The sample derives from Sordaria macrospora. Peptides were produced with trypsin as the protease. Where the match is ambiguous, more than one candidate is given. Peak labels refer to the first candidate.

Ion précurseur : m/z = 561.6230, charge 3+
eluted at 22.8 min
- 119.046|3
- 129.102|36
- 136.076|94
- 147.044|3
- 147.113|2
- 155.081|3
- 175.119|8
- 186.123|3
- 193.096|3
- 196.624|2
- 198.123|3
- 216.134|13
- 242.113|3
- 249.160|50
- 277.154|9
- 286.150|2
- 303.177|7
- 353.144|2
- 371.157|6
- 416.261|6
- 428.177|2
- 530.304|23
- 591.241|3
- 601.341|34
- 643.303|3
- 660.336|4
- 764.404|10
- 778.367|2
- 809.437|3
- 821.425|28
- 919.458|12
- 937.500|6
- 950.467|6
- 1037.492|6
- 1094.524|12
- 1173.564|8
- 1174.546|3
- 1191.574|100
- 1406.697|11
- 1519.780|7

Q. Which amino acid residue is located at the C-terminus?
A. It is arginine (R).

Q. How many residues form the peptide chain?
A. 15 residues in total.

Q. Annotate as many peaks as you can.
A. 175.12 [y1 +R], 303.18 [y2 +Q], 416.26 [y3 +I], 530.30 [y4 +N], 601.34 [y5 +A], 764.40 [y6 +Y], 821.43 [y7 +G], 950.47 [y8 +E], 1037.49 [y9 +S], 1094.52 [y10 +G], 1191.57 [y11 +P], 660.34 [y12++ +K], 1406.70 [y13 +S], 1519.78 [y14 +L], 277.15 [b2 +YL], 919.46 [b9], 286.15 [y2-NH3], 1173.56 [y11-H2O], 1174.55 [y11-NH3], 249.16 [a2], 155.08 [int(PG)], 198.12 [int(SK-H2O)], 216.13 [int(SK)], 242.11 [int(PGS)], 371.16 [int(PGSE)], 428.18 [int(PGSEG)], 591.24 [int(PGSEGY)], 136.08 [immonium Y]

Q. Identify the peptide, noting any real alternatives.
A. YLSKPGSEGYANIQR (99%)

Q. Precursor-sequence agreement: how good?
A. From the calculated m/z, 561.6214, an error of +2.8 ppm follows.

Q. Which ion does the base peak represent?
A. The peak at m/z 1191.574 belongs to y11, i.e. the last 11 residues (PGSEGYANIQR), charge 1+.

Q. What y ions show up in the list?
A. y1, y2, y3, y4, y5, y6, y7, y8, y9, y10, y11, y12, y13 and y14.

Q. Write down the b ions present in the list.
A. b2 and b9.